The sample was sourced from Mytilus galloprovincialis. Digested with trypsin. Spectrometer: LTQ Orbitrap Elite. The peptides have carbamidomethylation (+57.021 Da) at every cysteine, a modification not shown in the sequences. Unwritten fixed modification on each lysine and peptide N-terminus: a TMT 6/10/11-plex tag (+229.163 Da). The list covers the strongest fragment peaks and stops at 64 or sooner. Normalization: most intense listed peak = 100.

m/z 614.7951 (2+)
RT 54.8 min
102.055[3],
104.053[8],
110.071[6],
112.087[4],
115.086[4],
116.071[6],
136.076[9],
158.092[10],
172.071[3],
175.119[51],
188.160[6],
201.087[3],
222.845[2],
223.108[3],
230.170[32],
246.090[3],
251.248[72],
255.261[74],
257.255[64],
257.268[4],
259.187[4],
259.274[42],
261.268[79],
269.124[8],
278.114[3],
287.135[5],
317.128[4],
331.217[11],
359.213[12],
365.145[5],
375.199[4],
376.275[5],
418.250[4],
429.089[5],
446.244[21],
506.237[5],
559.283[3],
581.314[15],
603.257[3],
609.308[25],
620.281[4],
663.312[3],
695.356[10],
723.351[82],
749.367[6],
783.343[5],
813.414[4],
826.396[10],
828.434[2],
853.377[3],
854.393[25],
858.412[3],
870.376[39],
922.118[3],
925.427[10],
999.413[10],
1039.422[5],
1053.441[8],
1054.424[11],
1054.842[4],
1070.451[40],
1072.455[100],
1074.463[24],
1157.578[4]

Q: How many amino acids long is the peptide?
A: It contains 8 residues.

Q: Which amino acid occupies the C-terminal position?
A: Arginine (R).

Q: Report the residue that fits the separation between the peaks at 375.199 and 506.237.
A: The two peaks differ by 131.038; this matches methionine (M), residue mass 131.040.

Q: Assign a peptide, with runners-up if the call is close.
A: ESYNMAER (very strong, 99%)

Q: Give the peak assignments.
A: y1 +R at 175.119; y3 +AE at 375.199; y4 +M at 506.237; y5 +N at 620.281; y6 +Y at 783.343; y7 +S at 870.376; b1 +E at 359.213; b2 +S at 446.244; b3 +Y at 609.308; b4 +N at 723.351; b5 +M at 854.393; b6 +A at 925.427; y1-NH3 at 158.092; y2-NH3 at 287.135; y5-NH3 at 603.257; a1 at 331.217; a2 at 418.250; a3 at 581.314; a4 at 695.356; a5 at 826.396; internal NMA at 317.128; internal SYN at 365.145; imm(E) at 102.055; imm(M) at 104.053; imm(R-NH3) at 112.087; imm(Y) at 136.076; tag ion at 230.170